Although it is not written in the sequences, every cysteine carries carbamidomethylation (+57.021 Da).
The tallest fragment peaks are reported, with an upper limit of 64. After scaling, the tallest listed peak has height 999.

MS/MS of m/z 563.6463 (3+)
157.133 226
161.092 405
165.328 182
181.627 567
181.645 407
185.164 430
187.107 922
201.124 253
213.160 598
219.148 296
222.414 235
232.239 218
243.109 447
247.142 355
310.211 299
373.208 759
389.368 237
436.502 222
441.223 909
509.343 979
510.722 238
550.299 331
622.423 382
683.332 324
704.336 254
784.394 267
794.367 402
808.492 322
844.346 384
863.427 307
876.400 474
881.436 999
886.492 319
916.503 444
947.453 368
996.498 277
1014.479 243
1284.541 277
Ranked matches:
- KAPLVIADPTYFPEK, 90%
Theoretical neutral mass: 1687.9185 Da
Matched intensity: 42%
Cleavages seen: 6 of 14
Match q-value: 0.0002
Protein: Rab GDP-dissociation inhibitor (GDI1, P39958)
Measured neutral mass: 1687.917 Da
Cleavage: one end was not made by the enzyme
Residues whose order the peaks leave open: K1-V5, A7-D8, Y11-F12, P13-K15
What each peak is: y3++ at 187.11 | internal PLV at 310.21 | y3 at 373.21 | y7++ at 441.22 | b5 at 509.34 | b6 at 622.42 | y5 at 683.33 | y6 at 784.39 | b8 at 808.49 | y7-H2O at 863.43 | y7 at 881.44

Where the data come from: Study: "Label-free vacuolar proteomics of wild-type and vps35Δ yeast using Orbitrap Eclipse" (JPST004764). The material is from Saccharomyces cerevisiae. Vacuole isolation from stationary-phase cells; digestion with the Preomics iST kit; label-free DDA on an Orbitrap Eclipse with FAIMS (-45/-65 V); Proteome Discoverer search against UniProt yeast, 1% FDR. Experimental condition: strain: BY4741; material: isolated vacuoles; genotype: wild type; time: stationary phase. Protease: trypsin. Instrument used: Orbitrap Eclipse. Fragmentation used: HCD.